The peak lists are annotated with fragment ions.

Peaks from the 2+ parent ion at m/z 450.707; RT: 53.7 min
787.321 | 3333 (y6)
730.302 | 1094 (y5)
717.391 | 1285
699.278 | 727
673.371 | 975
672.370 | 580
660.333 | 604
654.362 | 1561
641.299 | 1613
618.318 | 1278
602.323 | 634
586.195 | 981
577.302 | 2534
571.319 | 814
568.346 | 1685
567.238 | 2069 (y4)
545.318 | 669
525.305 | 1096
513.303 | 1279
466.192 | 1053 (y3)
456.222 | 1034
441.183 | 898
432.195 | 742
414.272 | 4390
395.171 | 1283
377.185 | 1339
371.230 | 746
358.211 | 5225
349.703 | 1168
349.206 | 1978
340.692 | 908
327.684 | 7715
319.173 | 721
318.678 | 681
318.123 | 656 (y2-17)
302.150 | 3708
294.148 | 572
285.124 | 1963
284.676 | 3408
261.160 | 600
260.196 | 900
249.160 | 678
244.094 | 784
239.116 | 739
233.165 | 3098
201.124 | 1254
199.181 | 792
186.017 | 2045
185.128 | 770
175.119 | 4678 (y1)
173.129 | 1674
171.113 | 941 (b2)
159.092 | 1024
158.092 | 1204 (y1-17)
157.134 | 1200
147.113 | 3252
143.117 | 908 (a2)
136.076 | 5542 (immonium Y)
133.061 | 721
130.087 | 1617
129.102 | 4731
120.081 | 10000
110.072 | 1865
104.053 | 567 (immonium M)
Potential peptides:
1. LGYTMC(cam)R | 99%
Formula: C37H61N11O11S2
Monoisotopic mass: 899.3993 Da
Intensity explained: 19%
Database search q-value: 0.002
Protein match: Choline kinase alpha (DPMN_011444, A0A9D4N655)
Residues: 12-18
Order not fixed by the main ion series: M5-C6

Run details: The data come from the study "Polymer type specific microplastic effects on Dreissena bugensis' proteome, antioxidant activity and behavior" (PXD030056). Taxon: Dreissena rostriformis bugensis. Conditions of this sample: material: digestive gland. The peptides result from digestion with trypsin. Tandem mass spectra were obtained on Q Exactive HF-X.